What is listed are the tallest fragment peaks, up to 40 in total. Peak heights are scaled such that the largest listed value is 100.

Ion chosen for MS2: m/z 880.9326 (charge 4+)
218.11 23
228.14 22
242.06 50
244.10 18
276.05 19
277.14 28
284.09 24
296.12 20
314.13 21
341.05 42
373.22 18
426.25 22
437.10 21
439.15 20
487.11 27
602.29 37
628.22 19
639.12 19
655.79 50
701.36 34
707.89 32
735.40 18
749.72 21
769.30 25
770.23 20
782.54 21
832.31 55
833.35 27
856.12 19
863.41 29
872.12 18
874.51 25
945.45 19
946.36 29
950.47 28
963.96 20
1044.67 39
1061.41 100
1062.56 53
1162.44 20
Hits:
1) GC[Carbamidomethyl]DC[Carbamidomethyl]YIIQSTSDPVNEHIMELLIMVDALKR - fairly high, 90%
Modified residues: carbamidomethylation on C2 and carbamidomethylation on C4 | Calculated monoisotopic mass: 3519.6870 Da | Mass error: +4.1 ppm | Explained intensity: 40% | Bond coverage: 10 of 29 | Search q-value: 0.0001 | Organism: Bacillus subtilis | Measured neutral mass: 3519.701 Da | Order taken from the database: G1-C2, D3-I6, I7-T10, S11-D12, P13-N15, E16-L22, A27-R30
What each peak is:
218.11 23 b2
228.14 22 n/a
242.06 50 n/a
244.10 18 y4++
276.05 19 n/a
277.14 28 n/a
284.09 24 n/a
296.12 20 n/a
314.13 21 n/a
341.05 42 n/a
373.22 18 n/a
426.25 22 n/a
437.10 21 n/a
439.15 20 n/a
487.11 27 y4
602.29 37 y5
628.22 19 a5
639.12 19 n/a
655.79 50 n/a
701.36 34 y6
707.89 32 y18+++
735.40 18 n/a
749.72 21 n/a
769.30 25 b6
770.23 20 n/a
782.54 21 n/a
832.31 55 y7
833.35 27 y7 M+1
856.12 19 b15++
863.41 29 n/a
872.12 18 n/a
874.51 25 n/a
945.45 19 y8
946.36 29 n/a
950.47 28 n/a
963.96 20 n/a
1044.67 39 n/a
1061.41 100 y18++
1062.56 53 n/a
1162.44 20 y20++

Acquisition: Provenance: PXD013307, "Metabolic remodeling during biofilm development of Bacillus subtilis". Sample species: Bacillus subtilis subsp. subtilis NCIB 3610 = ATCC 6051 = DSM 10. Sample conditions: strain: NCIB 3610; material: pellicle biofilm cells; time: 28 h. Cleaved with trypsin. Fragmented using HCD. Fragment tolerance: 0.5 m/z.